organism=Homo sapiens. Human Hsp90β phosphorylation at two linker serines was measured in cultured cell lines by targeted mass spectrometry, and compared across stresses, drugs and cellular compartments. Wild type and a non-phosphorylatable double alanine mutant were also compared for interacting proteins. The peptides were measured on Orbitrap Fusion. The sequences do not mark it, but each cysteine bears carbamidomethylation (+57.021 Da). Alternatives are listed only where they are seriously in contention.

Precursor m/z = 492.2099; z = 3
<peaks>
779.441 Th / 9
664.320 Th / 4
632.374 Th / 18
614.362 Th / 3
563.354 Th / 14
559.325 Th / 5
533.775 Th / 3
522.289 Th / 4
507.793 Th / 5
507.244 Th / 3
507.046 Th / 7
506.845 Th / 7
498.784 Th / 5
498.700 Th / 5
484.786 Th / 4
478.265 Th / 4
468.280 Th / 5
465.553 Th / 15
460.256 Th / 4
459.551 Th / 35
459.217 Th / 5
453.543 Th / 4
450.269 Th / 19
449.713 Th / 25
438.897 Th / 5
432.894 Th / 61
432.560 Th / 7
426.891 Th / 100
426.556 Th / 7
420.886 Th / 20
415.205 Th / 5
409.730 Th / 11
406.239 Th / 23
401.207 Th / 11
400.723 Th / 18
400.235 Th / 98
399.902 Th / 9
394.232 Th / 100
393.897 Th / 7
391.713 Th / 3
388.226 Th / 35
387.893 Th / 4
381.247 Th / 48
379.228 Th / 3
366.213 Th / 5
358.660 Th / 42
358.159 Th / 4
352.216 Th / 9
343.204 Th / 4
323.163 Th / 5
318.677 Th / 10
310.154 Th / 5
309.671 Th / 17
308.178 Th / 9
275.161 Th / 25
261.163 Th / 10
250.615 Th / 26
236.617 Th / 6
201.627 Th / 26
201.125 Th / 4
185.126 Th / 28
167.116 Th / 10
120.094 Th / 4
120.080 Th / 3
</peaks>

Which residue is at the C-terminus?
Arginine, i.e. R.

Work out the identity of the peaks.
185.126 = y1+; 381.247 = y3+; 167.116 = b2++; 250.615 = b3++; 450.269 = y4-H3PO4+; 563.354 = y5-H3PO4+; 201.627 = b3-H3PO4++; 275.161 = b4-H3PO4++; 358.660 = b5-H3PO4++; 415.205 = b6-H3PO4++; 498.700 = b7-H3PO4++; 459.551 = p-H3PO4+++; 120.080 = imm F

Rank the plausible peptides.
1) R(+10.01)R(+10.01)S(+79.97)FS(+79.97)IS(+79.97)PVR(+10.01) (high)

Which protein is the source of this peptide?
Protein SON (SON, P18583), residues 2007 to 2016.

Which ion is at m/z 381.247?
What appears at m/z 381.247 is y3+, namely the last 3 residues (PVR), charge 1+.